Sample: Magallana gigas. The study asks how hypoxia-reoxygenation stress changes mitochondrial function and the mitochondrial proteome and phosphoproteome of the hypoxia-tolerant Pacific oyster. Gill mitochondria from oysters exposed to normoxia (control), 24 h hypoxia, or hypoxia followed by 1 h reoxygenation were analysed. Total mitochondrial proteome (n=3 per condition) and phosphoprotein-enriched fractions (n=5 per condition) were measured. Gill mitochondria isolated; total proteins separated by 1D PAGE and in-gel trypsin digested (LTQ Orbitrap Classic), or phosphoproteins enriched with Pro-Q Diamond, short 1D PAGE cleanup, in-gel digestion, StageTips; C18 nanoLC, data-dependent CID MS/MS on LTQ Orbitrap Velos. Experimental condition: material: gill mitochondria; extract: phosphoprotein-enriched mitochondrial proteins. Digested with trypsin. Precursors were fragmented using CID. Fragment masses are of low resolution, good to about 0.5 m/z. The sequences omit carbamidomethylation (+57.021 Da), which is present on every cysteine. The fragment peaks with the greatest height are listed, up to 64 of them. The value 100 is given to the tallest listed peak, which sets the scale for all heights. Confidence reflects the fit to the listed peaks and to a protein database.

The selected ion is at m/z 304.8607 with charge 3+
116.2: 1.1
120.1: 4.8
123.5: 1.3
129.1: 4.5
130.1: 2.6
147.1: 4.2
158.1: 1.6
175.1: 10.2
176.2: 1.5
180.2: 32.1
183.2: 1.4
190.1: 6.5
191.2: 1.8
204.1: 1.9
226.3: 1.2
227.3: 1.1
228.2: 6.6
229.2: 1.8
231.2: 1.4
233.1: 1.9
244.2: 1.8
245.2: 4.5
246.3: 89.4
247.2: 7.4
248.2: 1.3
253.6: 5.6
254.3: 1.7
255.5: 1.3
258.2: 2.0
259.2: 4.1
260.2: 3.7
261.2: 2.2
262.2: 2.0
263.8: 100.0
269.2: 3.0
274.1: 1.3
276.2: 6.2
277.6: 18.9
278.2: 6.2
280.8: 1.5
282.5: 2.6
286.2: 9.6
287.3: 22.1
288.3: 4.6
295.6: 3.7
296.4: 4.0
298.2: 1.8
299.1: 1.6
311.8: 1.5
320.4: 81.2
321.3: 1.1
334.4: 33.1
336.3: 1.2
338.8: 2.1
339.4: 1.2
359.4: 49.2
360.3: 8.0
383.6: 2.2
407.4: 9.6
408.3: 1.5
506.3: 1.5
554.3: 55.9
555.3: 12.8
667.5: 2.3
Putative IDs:
1. VHLGFIVK [secure, 99%]
Modified residues: none
Elemental formula: C45H73N11O9
Monoisotopic mass: 911.5593 Da
Precursor error: +1.1 ppm
Matched intensity: 51%
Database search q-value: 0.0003
Neutral mass: 911.560 Da
Residues the ladder does not order: V1-H2
Ion assignments: {"147.1": "y1", "246.3": "y2", "359.4": "y3", "180.2": "y3++", "253.6": "y4++", "282.5": "y5++", "338.8": "y6++", "554.3": "b5", "277.6": "b5++", "667.5": "b6", "334.4": "b6++", "129.1": "y1-H2O", "228.2": "y2-H2O", "407.4": "b4 or y7++", "120.1": "Imm-F", "360.3": "y3 13C", "555.3": "b5 13C"}